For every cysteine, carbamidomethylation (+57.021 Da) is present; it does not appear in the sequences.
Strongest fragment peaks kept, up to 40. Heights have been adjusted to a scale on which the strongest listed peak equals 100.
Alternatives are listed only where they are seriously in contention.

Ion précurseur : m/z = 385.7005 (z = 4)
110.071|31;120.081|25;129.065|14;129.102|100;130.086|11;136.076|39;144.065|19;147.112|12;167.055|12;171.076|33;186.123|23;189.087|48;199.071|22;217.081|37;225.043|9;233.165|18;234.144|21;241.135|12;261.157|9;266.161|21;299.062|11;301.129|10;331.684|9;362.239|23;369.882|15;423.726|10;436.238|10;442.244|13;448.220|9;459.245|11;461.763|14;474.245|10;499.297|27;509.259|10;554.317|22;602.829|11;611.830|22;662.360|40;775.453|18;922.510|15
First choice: TDTDGKFLYHKSK
Match confidence: secure
Molecular formula: C69H106N18O22 | Error: -0.0 ppm | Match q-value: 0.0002 | Protein's organism: Homo sapiens | Neutral mass: 1538.773 Da | Order not shown by the fragments: T1-D2, G5-K6, F7-L8
Peak annotations:
110.071|31 (Imm-H);120.081|25 (Imm-F);129.065|14 (?);129.102|100 (y1-H2O);130.086|11 (y1-NH3);136.076|39 (Imm-Y);144.065|19 (?);147.112|12 (y1);167.055|12 (?);171.076|33 (?);186.123|23 (internal GK);189.087|48 (a2);199.071|22 (b2-H2O);217.081|37 (b2);225.043|9 (?);233.165|18 (internal FL-CO);234.144|21 (y2);241.135|12 (?);261.157|9 (internal FL);266.161|21 (internal HK);299.062|11 (?);301.129|10 (b6-NH3++);331.684|9 (y5++);362.239|23 (y3);369.882|15 (y9+++);423.726|10 (?);436.238|10 (?);442.244|13 (?);448.220|9 (internal DGKF);459.245|11 (?);461.763|14 (y7++);474.245|10 (?);499.297|27 (y4);509.259|10 (?);554.317|22 (y9++);602.829|11 (y10-H2O++);611.830|22 (y10++);662.360|40 (y5);775.453|18 (?);922.510|15 (y7)

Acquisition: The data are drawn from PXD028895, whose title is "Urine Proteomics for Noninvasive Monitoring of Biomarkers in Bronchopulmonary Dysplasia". The sample material stems from Homo sapiens. Sample details: material: urine; time: within 72 hours of birth; extract: MStern Blotting tryptic digest. Proteins were digested with trypsin. Instrument: Q Exactive; fragmentation: HCD.